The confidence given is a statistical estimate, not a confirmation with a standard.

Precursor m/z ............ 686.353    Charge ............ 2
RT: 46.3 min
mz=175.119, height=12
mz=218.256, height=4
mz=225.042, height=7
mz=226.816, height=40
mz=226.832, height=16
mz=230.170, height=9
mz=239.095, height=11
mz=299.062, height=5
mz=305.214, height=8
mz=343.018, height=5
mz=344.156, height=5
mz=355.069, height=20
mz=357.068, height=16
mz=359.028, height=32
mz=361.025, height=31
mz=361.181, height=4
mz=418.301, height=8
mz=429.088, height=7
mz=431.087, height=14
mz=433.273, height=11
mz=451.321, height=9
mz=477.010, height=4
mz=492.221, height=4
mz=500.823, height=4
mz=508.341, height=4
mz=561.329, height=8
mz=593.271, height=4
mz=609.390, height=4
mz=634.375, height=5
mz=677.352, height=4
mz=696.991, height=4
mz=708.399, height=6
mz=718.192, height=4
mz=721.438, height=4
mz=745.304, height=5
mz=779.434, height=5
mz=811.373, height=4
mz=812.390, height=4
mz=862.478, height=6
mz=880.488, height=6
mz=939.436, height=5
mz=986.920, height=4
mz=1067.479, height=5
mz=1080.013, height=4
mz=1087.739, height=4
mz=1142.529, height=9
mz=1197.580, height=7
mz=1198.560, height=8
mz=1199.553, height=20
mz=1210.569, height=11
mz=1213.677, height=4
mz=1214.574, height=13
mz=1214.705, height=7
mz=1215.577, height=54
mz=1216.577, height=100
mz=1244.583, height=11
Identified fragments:
mz,ion
175.119,y1
305.214,tag ion
344.156,y3-NH3
361.181,y3
433.273,b1
492.221,y4
561.329,b2
593.271,y5
677.352,prec-H2O^2+
708.399,b3
779.434,b4
811.373,y7
862.478,b5-H2O
880.488,b5
939.436,y8
1197.580,b8
First choice: [TMTpro]-QQFATMGER - 0.90
Chemical formula: C52[13C]7H95N15[15N]2O18S | Calculated monoisotopic mass: 1370.6937 Da | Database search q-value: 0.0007 | Stretches of unproven order: G7-E8

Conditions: Proteins were proteolysed with trypsin. The instrument used was Orbitrap Fusion Lumos.